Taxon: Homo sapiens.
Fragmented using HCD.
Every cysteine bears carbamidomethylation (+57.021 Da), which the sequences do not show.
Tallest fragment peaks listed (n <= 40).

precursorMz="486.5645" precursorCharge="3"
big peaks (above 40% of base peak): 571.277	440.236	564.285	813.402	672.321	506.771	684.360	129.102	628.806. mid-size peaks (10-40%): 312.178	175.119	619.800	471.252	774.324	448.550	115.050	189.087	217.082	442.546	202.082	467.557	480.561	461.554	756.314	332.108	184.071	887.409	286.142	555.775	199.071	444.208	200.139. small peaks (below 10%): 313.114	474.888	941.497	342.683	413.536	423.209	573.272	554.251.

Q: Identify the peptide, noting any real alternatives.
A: GGSEDAKEIMQHR
Confidence: 99%

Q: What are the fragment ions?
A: b2 at 115.050; y1 at 175.119; b3-H2O at 184.071; internal SE-CO at 189.087; internal SE-H2O at 199.071; internal AK at 200.139; b3 at 202.082; internal SE at 217.082; y4++ at 286.142; y2 at 312.178; b4-H2O at 313.114; internal SED at 332.108; y5++ at 342.683; y3-NH3 at 423.209; y3 at 440.236; b9++ at 444.208; y11+++ at 448.550; y12+++ at 467.557; y7++ at 471.252; precursor-H2O+++ at 480.561; y8++ at 506.771; y4-NH3 at 554.251; y9-NH3++ at 555.775; y9++ at 564.285; y4 at 571.277; y10-H2O++ at 619.800; y10++ at 628.806; y11++ at 672.321; y5 at 684.360; b8-H2O at 756.314; b8 at 774.324; y6 at 813.402; b9 at 887.409; y7 at 941.497